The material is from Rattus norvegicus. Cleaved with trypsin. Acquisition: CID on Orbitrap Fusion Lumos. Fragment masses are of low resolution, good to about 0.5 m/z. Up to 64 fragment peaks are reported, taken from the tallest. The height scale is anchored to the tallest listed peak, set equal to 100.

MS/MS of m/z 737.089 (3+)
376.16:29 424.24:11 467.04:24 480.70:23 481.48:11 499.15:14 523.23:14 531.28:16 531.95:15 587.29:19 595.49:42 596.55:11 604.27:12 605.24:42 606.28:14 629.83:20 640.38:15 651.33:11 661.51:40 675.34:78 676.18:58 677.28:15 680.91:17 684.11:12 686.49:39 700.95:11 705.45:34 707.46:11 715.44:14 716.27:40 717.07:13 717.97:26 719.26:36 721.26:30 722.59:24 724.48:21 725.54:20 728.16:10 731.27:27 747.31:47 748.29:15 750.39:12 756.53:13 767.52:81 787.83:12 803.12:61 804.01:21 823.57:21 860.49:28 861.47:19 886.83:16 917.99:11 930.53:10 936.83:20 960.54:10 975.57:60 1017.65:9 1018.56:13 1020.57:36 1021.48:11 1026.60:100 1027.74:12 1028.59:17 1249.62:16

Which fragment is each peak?
605.24 (y5), 747.31 (y7 +AA), 860.49 (y8 +L), 1020.57 (y9 +C[+57.0215]), 1249.62 (y11 +TQ), 750.39 (b2 +[+229.1629]-K[+229.1629]Y), 424.24 (b3^2 +P), 960.54 (b4 +I), 480.70 (b4^2), 531.28 (b5^2 +T), 595.49 (b6^2 +Q), 675.34 (b7^2 +C[+57.0215]), 767.52 (b9^2 +LA), 803.12 (b10^2 +A), 886.83 (b12^2 +PA), 936.83 (b13^2 +V), 587.29 (b1 or y5-18), 731.27 (precursor-18^3), 606.28 (y5 M+1), 748.29 (y7 M+1), 861.47 (y8 M+1), 1021.48 (y9 M+1)

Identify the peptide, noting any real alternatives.
[+229.1629]-K[+229.1629]YPITQC[+57.0215]LAAPAVYR [0.99]